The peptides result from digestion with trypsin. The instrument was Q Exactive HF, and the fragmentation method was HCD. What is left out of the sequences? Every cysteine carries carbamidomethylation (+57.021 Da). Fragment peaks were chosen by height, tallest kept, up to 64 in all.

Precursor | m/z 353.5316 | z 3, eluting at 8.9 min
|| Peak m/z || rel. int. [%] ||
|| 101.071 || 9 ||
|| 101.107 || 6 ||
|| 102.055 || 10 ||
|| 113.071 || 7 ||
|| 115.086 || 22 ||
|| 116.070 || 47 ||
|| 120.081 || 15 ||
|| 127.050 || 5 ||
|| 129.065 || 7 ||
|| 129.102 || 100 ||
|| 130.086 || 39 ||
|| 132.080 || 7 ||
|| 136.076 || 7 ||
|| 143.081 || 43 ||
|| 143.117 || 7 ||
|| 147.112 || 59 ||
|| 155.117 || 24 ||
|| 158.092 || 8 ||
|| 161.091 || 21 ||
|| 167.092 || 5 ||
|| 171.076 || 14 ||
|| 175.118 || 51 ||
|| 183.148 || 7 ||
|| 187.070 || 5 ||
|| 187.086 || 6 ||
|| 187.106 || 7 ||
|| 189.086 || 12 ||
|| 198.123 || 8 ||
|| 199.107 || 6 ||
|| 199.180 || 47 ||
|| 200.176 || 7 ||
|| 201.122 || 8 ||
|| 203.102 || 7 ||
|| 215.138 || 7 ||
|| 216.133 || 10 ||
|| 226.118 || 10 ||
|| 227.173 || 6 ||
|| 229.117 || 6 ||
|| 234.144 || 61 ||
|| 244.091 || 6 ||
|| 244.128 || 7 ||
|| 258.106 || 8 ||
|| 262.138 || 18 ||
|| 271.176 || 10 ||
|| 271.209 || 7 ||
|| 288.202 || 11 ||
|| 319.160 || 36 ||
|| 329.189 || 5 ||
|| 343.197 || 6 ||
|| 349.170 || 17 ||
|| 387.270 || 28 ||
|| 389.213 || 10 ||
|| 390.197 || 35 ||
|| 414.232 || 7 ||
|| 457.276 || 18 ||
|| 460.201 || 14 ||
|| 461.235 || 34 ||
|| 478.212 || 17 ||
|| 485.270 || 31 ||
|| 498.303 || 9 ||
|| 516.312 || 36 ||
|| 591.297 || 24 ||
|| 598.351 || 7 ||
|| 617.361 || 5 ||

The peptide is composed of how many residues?
11 amino acid residues.

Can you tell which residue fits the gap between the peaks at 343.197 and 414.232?
Here the gap is 71.035, a match for alanine (A) with its residue mass of 71.037.

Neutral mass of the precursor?
1057.573 Da. Working: subtract the proton mass 1.00728 from the m/z, then multiply by 3.

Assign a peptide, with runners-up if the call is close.
KVDAAIAAGDK
P(correct): 0.99

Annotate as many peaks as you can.
- 147.112: y1
- 262.138: y2
- 319.160: y3
- 390.197: y4
- 461.235: y5
- 343.197: b3
- 414.232: b4
- 485.270: b5
- 598.351: b6
- 129.102: y1-H2O
- 130.086: y1-NH3
- 244.128: y2-H2O
- 187.086: y4-NH3++
- 199.107: b4-NH3++
- 101.107: a1
- 200.176: a2
- 457.276: a5
- 244.091: int(AGD)
- 258.106: int(DAA)

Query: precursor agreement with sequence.
Theoretical m/z 353.5329; mass error -3.6 ppm.

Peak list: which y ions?
y1, y2, y3, y4 and y5.

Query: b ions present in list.
b3, b4, b5 and b6.

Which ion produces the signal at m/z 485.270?
At m/z 485.270 the ion is b5, which denotes the first 5 residues (KVDAA), charge 1+.